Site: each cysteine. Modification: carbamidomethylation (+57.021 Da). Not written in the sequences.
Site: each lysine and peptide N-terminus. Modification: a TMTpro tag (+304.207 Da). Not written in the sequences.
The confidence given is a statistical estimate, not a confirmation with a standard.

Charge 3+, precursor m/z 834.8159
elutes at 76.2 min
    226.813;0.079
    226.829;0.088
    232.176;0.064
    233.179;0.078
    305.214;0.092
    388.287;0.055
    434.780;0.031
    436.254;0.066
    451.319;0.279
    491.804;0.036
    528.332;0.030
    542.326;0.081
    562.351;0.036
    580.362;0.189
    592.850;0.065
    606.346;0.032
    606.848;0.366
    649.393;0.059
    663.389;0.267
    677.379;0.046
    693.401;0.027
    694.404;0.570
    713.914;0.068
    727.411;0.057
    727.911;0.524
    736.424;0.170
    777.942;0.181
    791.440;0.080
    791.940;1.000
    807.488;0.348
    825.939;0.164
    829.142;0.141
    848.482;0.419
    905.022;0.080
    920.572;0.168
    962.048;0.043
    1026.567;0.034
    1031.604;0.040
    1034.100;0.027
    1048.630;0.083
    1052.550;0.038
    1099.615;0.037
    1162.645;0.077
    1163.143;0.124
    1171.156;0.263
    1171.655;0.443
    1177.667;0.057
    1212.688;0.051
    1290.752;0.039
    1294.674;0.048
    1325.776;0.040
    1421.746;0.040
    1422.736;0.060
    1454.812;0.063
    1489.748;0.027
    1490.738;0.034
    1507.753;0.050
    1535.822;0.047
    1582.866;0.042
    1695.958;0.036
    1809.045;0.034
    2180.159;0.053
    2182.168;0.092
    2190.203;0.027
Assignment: MKNTELEQLINEK (0.99)
Elemental formula: C91[13C]21H191N21[15N]6O33S
Calculated mass: 2501.4345 Da
Precursor mass error: -3.4 ppm
Explained intensity: 66%
Bond coverage: 12 of 12
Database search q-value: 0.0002
Order taken from the database: none
Peak assignments:
451.319  y1
580.362  y2
694.404  y3
807.488  y4
920.572  y5
1048.630  y6
1177.667  y7
1290.752  y8
1034.100  y12++
436.254  b1
434.780  b2++
491.804  b3++
542.326  b4++
1212.688  b5
606.848  b5++
1325.776  b6
663.389  b6++
1454.812  b7
727.911  b7++
1582.866  b8
791.940  b8++
1695.958  b9
848.482  b9++
1809.045  b10
905.022  b10++
962.048  b11++
1026.567  b12++
562.351  y2-H2O
677.379  y3-NH3
1031.604  y6-NH3
829.142  parent-NH3+++
305.214  cleaved tag

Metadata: Peptides were generated by digestion with trypsin. Source instrument: Orbitrap Fusion Lumos.